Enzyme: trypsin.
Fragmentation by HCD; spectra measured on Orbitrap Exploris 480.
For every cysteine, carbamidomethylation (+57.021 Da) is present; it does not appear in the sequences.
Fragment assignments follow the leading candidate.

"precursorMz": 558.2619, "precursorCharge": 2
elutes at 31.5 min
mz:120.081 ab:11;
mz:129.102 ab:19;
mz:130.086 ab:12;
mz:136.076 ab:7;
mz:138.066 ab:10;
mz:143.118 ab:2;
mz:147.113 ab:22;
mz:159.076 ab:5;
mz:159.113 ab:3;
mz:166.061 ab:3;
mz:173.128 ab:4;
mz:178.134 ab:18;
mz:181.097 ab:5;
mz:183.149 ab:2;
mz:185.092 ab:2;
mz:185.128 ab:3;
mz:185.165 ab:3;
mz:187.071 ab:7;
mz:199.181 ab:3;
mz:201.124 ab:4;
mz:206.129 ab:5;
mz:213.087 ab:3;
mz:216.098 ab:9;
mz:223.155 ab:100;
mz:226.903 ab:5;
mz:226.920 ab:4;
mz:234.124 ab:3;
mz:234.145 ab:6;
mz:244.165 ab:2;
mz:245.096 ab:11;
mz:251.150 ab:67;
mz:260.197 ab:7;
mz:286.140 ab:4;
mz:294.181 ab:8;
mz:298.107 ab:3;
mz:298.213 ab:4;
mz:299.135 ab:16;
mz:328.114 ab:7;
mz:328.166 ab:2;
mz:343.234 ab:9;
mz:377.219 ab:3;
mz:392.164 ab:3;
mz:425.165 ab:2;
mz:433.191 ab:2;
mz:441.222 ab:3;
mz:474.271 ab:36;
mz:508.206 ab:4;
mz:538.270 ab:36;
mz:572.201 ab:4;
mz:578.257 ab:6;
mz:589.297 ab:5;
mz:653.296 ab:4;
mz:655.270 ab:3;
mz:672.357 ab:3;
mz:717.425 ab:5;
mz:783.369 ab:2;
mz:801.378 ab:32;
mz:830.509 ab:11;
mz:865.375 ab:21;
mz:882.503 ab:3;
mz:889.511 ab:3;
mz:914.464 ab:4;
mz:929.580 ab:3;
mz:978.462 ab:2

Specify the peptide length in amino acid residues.
It contains 9 residues.

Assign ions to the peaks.
m/z 147.113: y1+
m/z 294.181: y2+
m/z 538.270: y4+
m/z 653.296: y5+
m/z 865.375: y7+
m/z 433.191: y7++
m/z 978.462: y8+
m/z 251.150: b2+
m/z 578.257: b5+
m/z 129.102: y1-H2O+
m/z 130.086: y1-NH3+
m/z 377.219: y3-CH4SO+
m/z 474.271: y4-CH4SO+
m/z 589.297: y5-CH4SO+
m/z 801.378: y7-CH4SO+
m/z 914.464: y8-CH4SO+
m/z 223.155: a2+
m/z 185.092: int PN(deam)-CO
m/z 213.087: int PN(deam)
m/z 245.096: int PM(ox)
m/z 328.114: int PN(deam)D
m/z 392.164: int PM(ox)F
m/z 425.165: int PN(deam)DP
m/z 572.201: int PN(deam)DPM(ox)
m/z 120.081: immonium F

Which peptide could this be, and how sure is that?
HLPN(deam)DPM(ox)FK - 95%

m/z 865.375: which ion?
The peak at m/z 865.375 is assigned to y7+, which represents the last 7 residues (PNDPMFK), charge 1+.

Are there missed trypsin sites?
No missed cleavages.

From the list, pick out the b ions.
b2 and b5.